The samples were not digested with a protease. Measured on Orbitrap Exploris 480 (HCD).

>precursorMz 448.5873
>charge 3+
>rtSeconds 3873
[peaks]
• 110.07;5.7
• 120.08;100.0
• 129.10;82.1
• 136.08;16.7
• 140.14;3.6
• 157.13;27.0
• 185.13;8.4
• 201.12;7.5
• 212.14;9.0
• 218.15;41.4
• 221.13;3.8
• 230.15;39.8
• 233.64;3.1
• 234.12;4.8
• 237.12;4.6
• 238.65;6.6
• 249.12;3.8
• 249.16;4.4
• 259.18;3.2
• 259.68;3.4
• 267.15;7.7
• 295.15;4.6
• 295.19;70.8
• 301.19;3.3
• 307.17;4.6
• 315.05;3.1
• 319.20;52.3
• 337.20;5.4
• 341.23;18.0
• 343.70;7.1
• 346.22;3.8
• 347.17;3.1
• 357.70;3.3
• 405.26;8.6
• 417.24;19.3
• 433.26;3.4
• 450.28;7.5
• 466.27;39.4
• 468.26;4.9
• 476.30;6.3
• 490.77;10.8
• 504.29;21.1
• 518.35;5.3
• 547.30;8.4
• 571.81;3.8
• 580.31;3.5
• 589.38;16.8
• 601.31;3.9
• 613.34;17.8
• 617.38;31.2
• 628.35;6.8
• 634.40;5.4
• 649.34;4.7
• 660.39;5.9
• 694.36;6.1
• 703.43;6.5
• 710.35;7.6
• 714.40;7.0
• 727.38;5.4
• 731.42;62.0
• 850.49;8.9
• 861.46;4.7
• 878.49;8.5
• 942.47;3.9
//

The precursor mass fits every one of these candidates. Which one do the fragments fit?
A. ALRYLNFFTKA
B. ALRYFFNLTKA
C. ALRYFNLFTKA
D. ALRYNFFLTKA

Option A. Matched b and y ions by option: 14 for A, 6 for B, 9 for C and 6 for D.

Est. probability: 99%
Identified fragments: 218.15: y2, 319.20: y3, 466.27: y4, 233.64: y4 2+, 613.34: y5, 307.17: y5 2+, 727.38: y6, 580.31: y9 2+, 185.13: b2, 341.23: b3, 504.29: b4, 617.38: b5, 731.42: b6, 878.49: b7, 201.12: y2-NH3, 301.19: y3-H2O, 710.35: y6-NH3, 571.81: y9-NH3 2+, 628.35: y10-NH3 2+, 714.40: b6-NH3, 357.70: b6-NH3 2+, 861.46: b7-NH3, 157.13: a2, 476.30: a4, 589.38: a5, 703.43: a6, 850.49: a7, 212.14: int TK-H2O, 221.13: int FT-CO, 230.15: int TK, 249.12: int FT, 433.26: int LRY, 547.30: int RYLN, 120.08: imm F, 136.08: imm Y